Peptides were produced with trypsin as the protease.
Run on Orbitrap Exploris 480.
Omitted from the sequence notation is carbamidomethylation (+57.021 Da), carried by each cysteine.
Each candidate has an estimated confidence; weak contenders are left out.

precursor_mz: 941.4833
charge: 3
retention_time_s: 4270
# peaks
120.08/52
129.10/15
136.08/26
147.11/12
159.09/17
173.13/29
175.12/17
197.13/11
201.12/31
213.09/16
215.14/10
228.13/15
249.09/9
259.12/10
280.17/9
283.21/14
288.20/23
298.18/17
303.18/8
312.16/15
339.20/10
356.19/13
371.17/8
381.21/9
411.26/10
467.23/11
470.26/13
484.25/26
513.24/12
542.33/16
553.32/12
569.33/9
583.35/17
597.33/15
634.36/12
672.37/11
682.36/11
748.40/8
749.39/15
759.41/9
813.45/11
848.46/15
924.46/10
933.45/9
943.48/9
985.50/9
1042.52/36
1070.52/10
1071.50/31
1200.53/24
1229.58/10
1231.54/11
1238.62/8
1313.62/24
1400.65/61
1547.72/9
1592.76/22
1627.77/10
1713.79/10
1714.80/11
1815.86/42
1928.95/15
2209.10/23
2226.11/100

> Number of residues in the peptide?
Peptide length = 25 residues.

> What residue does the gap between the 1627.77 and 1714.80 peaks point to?
The spacing of 87.03 matches serine (S), whose residue mass is 87.03.

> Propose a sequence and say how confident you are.
LNQQLPTVITSNLSLEEMEEHLGAR (99%)

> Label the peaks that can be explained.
[(173.13, "internal-TV-CO"), (175.12, "y1"), (197.13, "internal-IT-H2O"), (201.12, "internal-TV"), (215.14, "internal-IT"), (228.13, "b2"), (280.17, "internal-PTV-H2O"), (298.18, "internal-PTV"), (303.18, "y3"), (339.20, "internal-QLP"), (356.19, "b3"), (371.17, "internal-NQQ"), (411.26, "internal-LPTV"), (467.23, "b4-NH3"), (484.25, "b4"), (553.32, "y5"), (597.33, "b5"), (1071.50, "y9"), (1200.53, "y10"), (1313.62, "y11"), (1400.65, "y12"), (1627.77, "y14"), (1714.80, "y15"), (1815.86, "y16"), (1928.95, "y17"), (2226.11, "y20")]